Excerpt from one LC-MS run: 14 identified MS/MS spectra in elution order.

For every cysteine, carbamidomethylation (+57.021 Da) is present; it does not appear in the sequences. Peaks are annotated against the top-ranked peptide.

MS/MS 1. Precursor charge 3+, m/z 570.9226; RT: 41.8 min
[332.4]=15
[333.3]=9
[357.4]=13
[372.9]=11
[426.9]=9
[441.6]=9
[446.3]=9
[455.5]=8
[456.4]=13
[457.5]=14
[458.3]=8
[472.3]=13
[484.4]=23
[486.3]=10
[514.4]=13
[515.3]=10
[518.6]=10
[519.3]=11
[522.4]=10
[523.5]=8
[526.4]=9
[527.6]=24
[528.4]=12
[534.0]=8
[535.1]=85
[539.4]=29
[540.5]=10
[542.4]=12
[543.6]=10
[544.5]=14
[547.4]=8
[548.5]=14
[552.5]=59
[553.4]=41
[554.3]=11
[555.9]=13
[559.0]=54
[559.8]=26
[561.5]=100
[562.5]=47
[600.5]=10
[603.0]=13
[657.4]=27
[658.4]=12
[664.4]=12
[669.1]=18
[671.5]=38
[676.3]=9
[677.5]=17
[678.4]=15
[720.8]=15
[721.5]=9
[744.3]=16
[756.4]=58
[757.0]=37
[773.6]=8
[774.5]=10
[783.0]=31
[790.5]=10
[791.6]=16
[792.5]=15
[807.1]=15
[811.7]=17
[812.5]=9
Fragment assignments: 357.4 is y3, 472.3 is y4, 600.5 is y5, 657.4 is y6, 744.3 is y7, 552.5 is y10(2+), 426.9 is b8(2+), 783.0 is b15(2+), 658.4 is y6 13C
Top hit: GANLHDEDDSGQDPLK, confident, 99%
Share of listed intensity explained: 15%

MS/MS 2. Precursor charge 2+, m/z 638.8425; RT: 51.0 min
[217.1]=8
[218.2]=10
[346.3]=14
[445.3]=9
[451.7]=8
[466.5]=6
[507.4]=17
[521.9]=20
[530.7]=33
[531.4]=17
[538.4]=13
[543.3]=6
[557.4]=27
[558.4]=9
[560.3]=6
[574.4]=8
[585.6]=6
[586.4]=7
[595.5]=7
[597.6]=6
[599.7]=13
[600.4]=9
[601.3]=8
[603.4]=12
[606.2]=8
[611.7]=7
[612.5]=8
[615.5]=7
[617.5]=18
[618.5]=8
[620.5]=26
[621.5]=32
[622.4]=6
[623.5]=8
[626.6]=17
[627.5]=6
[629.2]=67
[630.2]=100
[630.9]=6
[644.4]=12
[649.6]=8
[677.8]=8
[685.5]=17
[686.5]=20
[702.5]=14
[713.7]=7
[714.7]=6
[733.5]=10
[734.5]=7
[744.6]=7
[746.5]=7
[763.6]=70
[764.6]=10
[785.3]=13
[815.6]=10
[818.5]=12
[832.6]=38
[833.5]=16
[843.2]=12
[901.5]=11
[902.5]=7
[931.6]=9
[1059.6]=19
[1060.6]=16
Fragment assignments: 218.2 is y2, 557.4 is y5, 685.5 is y6, 832.6 is y7, 931.6 is y8, 466.5 is y8(2+), 595.5 is y10(2+), 217.1 is b2, 346.3 is b3, 445.3 is b4, 1059.6 is b9, 586.4 is y10-18(2+), 702.5 is b6-18, 530.7 is b9(2+) or y9(2+), 630.2 is precursor-18(2+), 558.4 is y5 13C, 833.5 is y7 13C
Top hit: SEEVFKPIEAK, confident, 99%
Share of listed intensity explained: 35%

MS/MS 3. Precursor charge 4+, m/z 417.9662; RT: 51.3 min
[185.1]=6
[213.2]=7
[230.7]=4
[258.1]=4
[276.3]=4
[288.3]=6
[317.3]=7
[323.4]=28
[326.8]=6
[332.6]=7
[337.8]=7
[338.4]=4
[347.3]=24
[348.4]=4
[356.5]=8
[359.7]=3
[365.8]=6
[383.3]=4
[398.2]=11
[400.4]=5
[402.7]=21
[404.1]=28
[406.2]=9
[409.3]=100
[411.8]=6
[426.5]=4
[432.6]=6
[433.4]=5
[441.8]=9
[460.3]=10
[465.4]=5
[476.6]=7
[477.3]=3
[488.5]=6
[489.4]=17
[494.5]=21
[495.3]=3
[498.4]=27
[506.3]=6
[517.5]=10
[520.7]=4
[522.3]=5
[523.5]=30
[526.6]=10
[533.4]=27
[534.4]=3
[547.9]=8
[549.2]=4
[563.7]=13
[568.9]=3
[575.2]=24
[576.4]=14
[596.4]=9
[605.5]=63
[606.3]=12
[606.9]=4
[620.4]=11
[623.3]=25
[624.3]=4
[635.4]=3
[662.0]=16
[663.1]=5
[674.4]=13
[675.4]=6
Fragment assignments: 347.3 is y3, 460.3 is y4, 575.2 is y5, 674.4 is y6, 494.5 is y13(3+), 523.5 is y14(3+), 398.2 is b7(2+), 498.4 is b9(2+), 547.9 is b10(2+), 605.5 is b11(2+), 662.0 is b12(2+), 489.4 is b9-18(2+), 596.4 is b11-18(2+), 404.1 is b11(3+) or a4, 441.8 is b8(2+) or b12(3+), 675.4 is y6 13C
Top hit: TSDKPEHSIVDLAEK, confident, 99%
Share of listed intensity explained: 41%

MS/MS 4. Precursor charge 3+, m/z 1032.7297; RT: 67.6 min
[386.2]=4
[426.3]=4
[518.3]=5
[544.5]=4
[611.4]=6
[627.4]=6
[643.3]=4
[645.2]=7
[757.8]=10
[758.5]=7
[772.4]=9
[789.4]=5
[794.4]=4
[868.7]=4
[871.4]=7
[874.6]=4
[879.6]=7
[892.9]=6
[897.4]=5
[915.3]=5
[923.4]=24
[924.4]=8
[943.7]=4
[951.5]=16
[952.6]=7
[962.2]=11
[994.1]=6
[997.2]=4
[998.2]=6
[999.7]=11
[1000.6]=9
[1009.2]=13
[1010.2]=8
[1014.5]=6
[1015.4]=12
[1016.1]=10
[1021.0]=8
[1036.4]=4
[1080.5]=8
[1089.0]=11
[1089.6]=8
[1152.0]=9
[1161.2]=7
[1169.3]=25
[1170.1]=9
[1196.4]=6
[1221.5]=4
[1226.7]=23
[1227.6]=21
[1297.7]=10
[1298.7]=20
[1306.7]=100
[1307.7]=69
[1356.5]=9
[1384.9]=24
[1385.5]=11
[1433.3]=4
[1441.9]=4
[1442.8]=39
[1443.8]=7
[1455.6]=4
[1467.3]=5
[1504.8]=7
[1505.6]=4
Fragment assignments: 794.4 is y6, 923.4 is y7, 1036.4 is y8, 1221.5 is y10, 611.4 is y10(2+), 757.8 is y12(2+), 879.6 is y14(2+), 951.5 is y16(2+), 1009.2 is y17(2+), 1089.0 is y18(2+), 1169.3 is y19(2+), 1226.7 is y20(2+), 1306.7 is y21(2+), 1356.5 is y22(2+), 1384.9 is y23(2+), 386.2 is b4, 645.2 is b6, 1152.0 is b20(2+), 518.3 is y4-17, 1297.7 is y21-18(2+), 999.7 is y25(3+) or y17-18(2+), 924.4 is y7 13C
Top hit: VNDGVCDCCDGSDEYEGKIECVNNCK, confident, 99%
Share of listed intensity explained: 46%

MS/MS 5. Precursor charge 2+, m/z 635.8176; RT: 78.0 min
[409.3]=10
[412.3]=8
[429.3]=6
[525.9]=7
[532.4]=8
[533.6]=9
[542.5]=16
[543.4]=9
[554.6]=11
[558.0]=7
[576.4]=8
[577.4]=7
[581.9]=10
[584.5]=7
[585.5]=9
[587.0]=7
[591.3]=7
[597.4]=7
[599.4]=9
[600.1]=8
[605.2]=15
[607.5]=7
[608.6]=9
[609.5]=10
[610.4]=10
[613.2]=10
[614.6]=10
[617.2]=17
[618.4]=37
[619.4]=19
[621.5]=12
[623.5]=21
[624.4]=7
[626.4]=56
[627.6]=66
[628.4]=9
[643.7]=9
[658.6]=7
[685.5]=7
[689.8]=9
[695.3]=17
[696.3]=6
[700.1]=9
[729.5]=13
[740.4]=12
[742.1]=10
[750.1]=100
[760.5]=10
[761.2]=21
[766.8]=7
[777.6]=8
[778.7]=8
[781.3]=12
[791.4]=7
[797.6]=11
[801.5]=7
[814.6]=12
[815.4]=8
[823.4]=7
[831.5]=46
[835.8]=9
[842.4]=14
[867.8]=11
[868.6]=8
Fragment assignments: 532.4 is y5, 695.3 is y6, 842.4 is y7, 429.3 is b4, 576.4 is b5, 626.4 is precursor-18(2+), 696.3 is y6 13C
Top hit: GELEFYQASVK, probable, 95%
Share of listed intensity explained: 13%

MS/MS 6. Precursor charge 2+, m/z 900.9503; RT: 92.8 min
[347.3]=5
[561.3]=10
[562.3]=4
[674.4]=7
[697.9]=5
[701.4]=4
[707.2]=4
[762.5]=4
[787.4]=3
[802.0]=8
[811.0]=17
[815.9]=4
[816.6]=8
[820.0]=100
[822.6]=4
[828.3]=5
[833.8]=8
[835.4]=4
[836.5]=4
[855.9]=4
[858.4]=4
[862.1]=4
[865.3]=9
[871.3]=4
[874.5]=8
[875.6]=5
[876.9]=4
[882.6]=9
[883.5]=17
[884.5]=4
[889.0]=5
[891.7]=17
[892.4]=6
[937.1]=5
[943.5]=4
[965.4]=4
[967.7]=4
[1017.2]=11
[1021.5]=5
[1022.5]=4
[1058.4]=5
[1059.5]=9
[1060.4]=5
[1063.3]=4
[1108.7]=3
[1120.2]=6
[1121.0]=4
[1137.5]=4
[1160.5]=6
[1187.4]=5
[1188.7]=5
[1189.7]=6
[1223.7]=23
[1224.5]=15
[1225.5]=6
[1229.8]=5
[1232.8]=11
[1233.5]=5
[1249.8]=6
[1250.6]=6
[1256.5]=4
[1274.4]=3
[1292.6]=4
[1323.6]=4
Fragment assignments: 701.4 is y6, 943.5 is y8, 858.4 is b7, 891.7 is precursor-18(2+)
Top hit: EKENLEDELNALQQK, probable, 90%
Share of listed intensity explained: 6%

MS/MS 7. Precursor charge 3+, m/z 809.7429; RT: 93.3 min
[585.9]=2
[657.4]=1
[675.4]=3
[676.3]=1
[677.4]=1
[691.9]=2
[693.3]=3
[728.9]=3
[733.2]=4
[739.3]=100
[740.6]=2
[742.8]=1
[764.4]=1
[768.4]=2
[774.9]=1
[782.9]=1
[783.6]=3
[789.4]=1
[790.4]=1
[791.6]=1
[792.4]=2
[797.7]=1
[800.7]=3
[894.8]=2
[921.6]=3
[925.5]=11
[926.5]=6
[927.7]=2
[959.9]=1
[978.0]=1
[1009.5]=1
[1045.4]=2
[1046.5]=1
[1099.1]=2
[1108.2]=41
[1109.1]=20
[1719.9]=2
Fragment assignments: 1108.2 is y18(2+), 739.3 is y18(3+), 691.9 is b12(2+)
Top hit: VIPNRPPGIYM[Oxidation]QPDFNVYYK, probable, 90%
Share of listed intensity explained: 60%

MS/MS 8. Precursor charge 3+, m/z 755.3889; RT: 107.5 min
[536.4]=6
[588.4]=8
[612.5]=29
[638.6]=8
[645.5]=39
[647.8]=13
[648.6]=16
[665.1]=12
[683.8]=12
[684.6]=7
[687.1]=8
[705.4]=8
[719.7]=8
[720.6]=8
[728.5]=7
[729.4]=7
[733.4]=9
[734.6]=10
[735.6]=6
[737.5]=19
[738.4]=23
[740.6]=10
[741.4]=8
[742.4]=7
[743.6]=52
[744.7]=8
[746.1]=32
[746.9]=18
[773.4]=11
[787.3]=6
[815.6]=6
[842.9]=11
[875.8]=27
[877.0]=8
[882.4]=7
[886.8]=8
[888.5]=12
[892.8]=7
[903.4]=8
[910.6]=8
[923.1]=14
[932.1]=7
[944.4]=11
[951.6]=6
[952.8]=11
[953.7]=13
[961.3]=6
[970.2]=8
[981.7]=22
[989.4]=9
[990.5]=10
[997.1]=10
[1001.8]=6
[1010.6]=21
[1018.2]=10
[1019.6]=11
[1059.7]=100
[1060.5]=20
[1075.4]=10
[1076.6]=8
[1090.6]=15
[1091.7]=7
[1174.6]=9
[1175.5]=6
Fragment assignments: 588.4 is y6, 773.4 is y8, 989.4 is y10, 1090.6 is y11, 970.2 is y18(2+), 1019.6 is y19(2+), 733.4 is b6, 944.4 is b8, 1075.4 is b9, 1174.6 is b10, 746.1 is b13(2+), 882.4 is b16(2+), 932.1 is b17(2+), 981.7 is b18(2+), 1059.7 is b20(2+), 737.5 is b13-18(2+), 923.1 is b17-18(2+), 888.5 is y9 or y17(2+), 1076.6 is b9 13C, 1091.7 is y11 13C, 1175.5 is b10 13C
Top hit: LLVYDEPNMVTTDGQSVVGVK, probable, 90%
Share of listed intensity explained: 38%

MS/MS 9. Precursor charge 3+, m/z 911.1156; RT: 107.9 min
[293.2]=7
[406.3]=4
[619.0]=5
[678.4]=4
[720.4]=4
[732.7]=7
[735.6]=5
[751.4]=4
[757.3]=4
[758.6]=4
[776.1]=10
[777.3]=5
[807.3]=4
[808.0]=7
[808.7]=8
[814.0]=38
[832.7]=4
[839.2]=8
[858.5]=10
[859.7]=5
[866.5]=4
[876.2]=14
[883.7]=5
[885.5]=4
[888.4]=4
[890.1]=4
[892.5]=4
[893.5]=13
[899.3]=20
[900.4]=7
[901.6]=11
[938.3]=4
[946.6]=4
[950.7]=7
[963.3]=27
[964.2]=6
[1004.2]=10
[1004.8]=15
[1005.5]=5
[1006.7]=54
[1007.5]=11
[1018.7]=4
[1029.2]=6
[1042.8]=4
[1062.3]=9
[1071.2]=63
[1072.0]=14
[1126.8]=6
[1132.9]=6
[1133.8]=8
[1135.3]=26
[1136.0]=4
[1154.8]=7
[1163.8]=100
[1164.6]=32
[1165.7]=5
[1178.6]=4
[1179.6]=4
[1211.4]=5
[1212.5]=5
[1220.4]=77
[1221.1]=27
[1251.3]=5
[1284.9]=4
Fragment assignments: 678.4 is y6, 732.7 is y13(2+), 776.1 is y14(2+), 832.7 is y15(2+), 876.2 is y16(2+), 963.3 is y18(2+), 1006.7 is y19(2+), 1071.2 is y20(2+), 1135.3 is y21(2+), 1163.8 is y22(2+), 1220.4 is y23(2+), 814.0 is y23(3+), 293.2 is b2, 406.3 is b3, 720.4 is b6, 807.3 is b7, 888.4 is y8-18, 1062.3 is y20-18(2+)
Top hit: YELGQESSSSLSNLSKDEVMTVVTK, confident, 99%
Share of listed intensity explained: 57%

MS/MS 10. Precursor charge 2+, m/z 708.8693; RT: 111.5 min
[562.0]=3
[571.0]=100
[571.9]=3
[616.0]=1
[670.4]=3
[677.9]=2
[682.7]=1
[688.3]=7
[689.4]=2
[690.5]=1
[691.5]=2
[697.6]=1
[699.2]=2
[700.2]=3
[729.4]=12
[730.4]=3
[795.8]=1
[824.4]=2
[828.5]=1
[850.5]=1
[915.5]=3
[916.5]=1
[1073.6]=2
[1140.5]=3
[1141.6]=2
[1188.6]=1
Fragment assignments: 729.4 is y5, 1140.5 is y9, 571.0 is y9(2+), 688.3 is b6, 670.4 is b6-18, 689.4 is b6 13C, 730.4 is y5 13C, 1141.6 is y9 13C
Top hit: YLPQSVPFYFR, probable, 90%
Share of listed intensity explained: 80%

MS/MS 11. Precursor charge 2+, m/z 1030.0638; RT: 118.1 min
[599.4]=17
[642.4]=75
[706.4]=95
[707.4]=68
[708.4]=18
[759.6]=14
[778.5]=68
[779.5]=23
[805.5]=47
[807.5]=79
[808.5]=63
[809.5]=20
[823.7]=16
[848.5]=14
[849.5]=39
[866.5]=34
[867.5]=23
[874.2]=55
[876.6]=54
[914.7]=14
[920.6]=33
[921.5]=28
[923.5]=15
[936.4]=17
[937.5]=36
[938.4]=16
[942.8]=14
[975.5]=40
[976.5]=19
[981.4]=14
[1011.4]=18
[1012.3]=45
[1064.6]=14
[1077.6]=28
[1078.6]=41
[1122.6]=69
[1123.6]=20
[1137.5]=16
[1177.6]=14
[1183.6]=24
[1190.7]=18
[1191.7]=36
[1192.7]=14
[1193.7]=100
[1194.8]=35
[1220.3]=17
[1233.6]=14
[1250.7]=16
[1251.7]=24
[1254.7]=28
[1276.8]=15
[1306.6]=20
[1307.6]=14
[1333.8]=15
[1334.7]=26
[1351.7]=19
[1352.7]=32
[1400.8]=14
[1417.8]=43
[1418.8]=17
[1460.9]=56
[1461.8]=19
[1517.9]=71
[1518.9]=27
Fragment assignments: 642.4 is y6, 805.5 is y7, 876.6 is y8, 975.5 is y9, 1122.6 is y10, 1193.7 is y11, 1460.9 is y14, 1517.9 is y15, 759.6 is y15(2+), 823.7 is y16(2+), 874.2 is y17(2+), 923.5 is y18(2+), 599.4 is b6, 866.5 is b9, 937.5 is b10, 1183.6 is b12, 1254.7 is b13, 1417.8 is b14, 848.5 is b9-18, 849.5 is b9-17, 1400.8 is b14-17, 867.5 is b9 13C, 938.4 is b10 13C, 976.5 is y9 13C, 1123.6 is y10 13C, 1194.8 is y11 13C, 1418.8 is b14 13C, 1461.8 is y14 13C, 1518.9 is y15 13C
Top hit: NVVTQGPGLAFVAYPEAVVK, confident, 99%
Share of listed intensity explained: 51%

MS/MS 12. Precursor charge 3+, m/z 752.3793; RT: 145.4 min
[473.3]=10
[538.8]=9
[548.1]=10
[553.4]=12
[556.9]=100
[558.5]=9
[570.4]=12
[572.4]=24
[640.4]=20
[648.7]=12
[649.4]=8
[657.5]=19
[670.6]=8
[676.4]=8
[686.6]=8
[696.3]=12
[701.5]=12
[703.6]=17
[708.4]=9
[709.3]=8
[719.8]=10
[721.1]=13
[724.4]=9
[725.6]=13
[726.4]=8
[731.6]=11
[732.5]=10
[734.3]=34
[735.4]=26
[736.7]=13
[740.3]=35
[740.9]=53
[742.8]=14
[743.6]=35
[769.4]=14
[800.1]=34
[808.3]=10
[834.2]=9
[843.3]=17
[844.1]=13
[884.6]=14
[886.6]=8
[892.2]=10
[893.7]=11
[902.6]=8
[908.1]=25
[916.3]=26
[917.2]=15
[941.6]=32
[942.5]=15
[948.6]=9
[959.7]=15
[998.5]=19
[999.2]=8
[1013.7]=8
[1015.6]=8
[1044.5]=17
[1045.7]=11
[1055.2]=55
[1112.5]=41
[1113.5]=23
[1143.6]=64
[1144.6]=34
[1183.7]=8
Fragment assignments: 553.4 is y4, 640.4 is y5, 916.3 is y7, 1015.6 is y8, 1112.5 is y9, 556.9 is y9(2+), 721.1 is y12(2+), 892.2 is y15(2+), 948.6 is y16(2+), 473.3 is b4, 701.5 is b6, 1044.5 is b9, 1143.6 is b10, 572.4 is b10(2+), 670.6 is b12(2+), 743.6 is b13(2+), 902.6 is b16(2+), 959.7 is b17(2+), 998.5 is y8-17 or y17(2+), 917.2 is y7 13C, 1045.7 is b9 13C, 1113.5 is y9 13C, 1144.6 is b10 13C
Top hit: IFVIDINDNVPVFESTNYR, confident, 99%
Share of listed intensity explained: 45%

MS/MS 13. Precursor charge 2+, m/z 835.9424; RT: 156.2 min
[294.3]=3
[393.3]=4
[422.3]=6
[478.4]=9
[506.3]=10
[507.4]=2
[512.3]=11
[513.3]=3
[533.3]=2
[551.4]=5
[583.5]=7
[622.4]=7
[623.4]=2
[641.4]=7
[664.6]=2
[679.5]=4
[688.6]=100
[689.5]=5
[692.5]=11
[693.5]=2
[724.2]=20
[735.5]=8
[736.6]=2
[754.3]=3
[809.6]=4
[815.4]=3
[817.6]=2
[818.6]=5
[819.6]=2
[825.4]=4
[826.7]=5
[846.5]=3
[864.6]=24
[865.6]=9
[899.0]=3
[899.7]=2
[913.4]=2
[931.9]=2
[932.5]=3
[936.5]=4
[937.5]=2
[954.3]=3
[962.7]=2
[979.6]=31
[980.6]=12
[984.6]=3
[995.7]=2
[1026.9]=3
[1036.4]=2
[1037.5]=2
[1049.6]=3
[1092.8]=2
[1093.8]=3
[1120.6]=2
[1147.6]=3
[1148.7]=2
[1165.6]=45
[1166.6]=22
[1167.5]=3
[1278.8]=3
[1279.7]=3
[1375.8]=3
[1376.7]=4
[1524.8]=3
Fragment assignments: 294.3 is y2, 422.3 is y3, 551.4 is y4, 622.4 is y5, 735.5 is y6, 864.6 is y7, 979.6 is y8, 1165.6 is y9, 583.5 is y9(2+), 1278.8 is y10, 1375.8 is y11, 688.6 is y11(2+), 724.2 is y12(2+), 393.3 is b4, 506.3 is b5, 692.5 is b6, 936.5 is b8, 1049.6 is b9, 1120.6 is b10, 1524.8 is b13, 533.3 is y4-18, 846.5 is y7-18, 1147.6 is y9-18, 478.4 is a5, 507.4 is b5 13C, 623.4 is y5 13C, 693.5 is b6 13C, 736.6 is y6 13C, 865.6 is y7 13C, 937.5 is b8 13C, 980.6 is y8 13C, 1166.6 is y9 13C, 1279.7 is y10 13C
Top hit: [Gln->pyro-Glu]-QLAPIWDELAEKFK, confident, 99%
Share of listed intensity explained: 78%

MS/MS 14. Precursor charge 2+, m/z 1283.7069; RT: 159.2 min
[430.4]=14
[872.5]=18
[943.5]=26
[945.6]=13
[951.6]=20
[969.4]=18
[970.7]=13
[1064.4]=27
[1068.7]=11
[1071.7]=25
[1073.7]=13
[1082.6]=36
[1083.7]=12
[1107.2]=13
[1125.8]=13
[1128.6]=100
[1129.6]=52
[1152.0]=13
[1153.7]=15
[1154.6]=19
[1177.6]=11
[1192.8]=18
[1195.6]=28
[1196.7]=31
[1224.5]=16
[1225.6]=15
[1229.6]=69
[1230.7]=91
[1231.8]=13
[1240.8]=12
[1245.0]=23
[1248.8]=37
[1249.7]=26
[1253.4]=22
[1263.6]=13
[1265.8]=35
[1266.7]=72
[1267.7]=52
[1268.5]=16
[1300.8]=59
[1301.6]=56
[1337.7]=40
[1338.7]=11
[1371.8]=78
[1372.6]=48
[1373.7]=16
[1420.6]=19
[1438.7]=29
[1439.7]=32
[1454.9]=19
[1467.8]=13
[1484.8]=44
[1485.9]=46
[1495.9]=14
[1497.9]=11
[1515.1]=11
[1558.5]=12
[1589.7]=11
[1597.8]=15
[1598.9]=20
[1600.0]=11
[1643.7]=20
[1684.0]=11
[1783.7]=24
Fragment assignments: 430.4 is y4, 872.5 is y8, 943.5 is y9, 1071.7 is y10, 1128.6 is y11, 1229.6 is y12, 1300.8 is y13, 1371.8 is y14, 1484.8 is y15, 1597.8 is y16, 969.4 is b9, 1082.6 is b10, 1195.6 is b11, 1266.7 is b12, 1337.7 is b13, 1438.7 is b14, 1495.9 is b15, 951.6 is b9-18, 1177.6 is b11-18, 1467.8 is y15-17 or a15, 1083.7 is b10 13C, 1129.6 is y11 13C, 1267.7 is b12 13C, 1301.6 is y13 13C, 1338.7 is b13 13C, 1372.6 is y14 13C, 1439.7 is b14 13C, 1485.9 is y15 13C
Top hit: EQAILDLGELLAATGQAEELAGLIK, probable, 90%
Share of listed intensity explained: 60%

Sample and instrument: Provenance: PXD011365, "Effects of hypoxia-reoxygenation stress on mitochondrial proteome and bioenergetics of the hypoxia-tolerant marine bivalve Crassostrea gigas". Sample: Magallana gigas. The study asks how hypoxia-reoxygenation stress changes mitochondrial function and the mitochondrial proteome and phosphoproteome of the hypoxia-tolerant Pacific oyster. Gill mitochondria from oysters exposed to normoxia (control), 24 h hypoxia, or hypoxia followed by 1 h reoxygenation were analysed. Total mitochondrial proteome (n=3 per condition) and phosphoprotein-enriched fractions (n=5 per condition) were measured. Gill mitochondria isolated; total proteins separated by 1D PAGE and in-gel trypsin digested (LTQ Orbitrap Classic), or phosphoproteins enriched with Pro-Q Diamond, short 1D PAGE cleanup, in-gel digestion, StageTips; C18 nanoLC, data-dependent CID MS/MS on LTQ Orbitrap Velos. Enzyme used for proteolysis: trypsin. Fragmentation type: CID. Fragment masses are of low resolution, good to about 0.5 m/z.